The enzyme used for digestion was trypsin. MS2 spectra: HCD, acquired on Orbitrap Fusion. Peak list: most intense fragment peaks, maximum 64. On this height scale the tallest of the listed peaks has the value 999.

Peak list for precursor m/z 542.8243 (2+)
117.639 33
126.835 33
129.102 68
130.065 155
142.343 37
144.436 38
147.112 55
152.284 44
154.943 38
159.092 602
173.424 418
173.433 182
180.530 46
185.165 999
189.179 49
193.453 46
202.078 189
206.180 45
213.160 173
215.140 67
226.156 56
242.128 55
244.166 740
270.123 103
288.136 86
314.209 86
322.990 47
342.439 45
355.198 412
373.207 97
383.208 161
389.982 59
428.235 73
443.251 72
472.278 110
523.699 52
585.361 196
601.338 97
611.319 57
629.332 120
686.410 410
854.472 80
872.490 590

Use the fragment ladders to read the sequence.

Neutral mass 1083.634 Da (precursor m/z 542.8243, 2+).

y ions in order from the C-terminus, measured from water plus a proton (19.018):
y1 147.112: +128.094 = K
y2 244.166: +97.054 = P
y3 373.207: +129.041 = E
y4 472.278: +99.071 = V
y5 585.361: +113.083 = L/I
y6 686.410: +101.049 = T
y7 872.490: +186.080 = W
Taking the last y ion from MH+ leaves 212.15 = a mass that would fit L/I + V

Together the steps give [212.15 Da]WTLVEPK, with each open stretch written as its mass. L = Leu or Ile.

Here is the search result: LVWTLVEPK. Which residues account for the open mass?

Gap 212.15 -> LV (212.152)
Peptide mass: 1083.633 Da (calculated).

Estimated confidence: 99%
Peaks accounted for:
ion	m/z
y(1)-H2O	129.102
y(1)	147.112
imm(W)	159.092
a(2)	185.165
b(2)	213.160
int. TL	215.140
y(2)-H2O	226.156
y(2)	244.166
int. WT-H2O	270.123
int. WT	288.136
int. TLV	314.209
y(3)-H2O	355.198
y(3)	373.207
y(7)-NH3++	428.235
int. TLVE	443.251
y(4)	472.278
y(5)	585.361
y(6)	686.410
y(7)-H2O	854.472
y(7)	872.490